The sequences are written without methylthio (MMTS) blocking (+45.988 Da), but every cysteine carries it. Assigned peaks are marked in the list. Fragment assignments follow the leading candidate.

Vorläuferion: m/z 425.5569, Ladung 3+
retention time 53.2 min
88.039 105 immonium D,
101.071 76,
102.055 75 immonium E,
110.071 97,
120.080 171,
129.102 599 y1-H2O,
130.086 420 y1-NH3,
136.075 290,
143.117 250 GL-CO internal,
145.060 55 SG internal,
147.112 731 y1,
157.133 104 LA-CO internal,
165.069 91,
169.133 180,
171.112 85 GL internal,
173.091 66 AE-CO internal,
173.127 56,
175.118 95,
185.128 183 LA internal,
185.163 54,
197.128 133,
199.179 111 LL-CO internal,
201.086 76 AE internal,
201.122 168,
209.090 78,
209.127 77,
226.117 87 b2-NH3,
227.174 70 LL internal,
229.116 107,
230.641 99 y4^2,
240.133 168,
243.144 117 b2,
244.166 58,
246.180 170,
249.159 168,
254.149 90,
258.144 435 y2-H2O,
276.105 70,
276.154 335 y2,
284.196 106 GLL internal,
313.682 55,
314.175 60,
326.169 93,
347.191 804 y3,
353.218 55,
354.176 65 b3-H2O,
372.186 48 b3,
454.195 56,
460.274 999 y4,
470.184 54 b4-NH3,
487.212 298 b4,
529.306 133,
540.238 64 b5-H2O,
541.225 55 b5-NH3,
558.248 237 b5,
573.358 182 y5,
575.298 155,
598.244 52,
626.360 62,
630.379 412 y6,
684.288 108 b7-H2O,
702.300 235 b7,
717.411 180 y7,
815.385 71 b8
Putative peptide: NKEDASGLLAEK (99%)
Mods: none
Formula: C53H91N15O21
Theoretical neutral mass: 1273.6514 Da
Precursor mass error: -2.0 ppm
Explained intensity: 72%
Bonds covered: 10 of 11
Protein: Serine--tRNA ligase, cytoplasmic (SES1, P07284)
Protein's organism: Saccharomyces cerevisiae

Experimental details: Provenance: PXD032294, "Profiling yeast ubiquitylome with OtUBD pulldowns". The sample under study is from Saccharomyces cerevisiae. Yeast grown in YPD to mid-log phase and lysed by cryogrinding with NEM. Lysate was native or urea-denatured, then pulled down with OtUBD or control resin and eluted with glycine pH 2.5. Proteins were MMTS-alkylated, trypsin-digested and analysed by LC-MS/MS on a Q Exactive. Sample details: material: whole cell lysate, affinity pulldown eluate; medium: YPD; time: mid-exponential phase. The enzyme used for digestion was trypsin. Acquisition instrument: Q Exactive.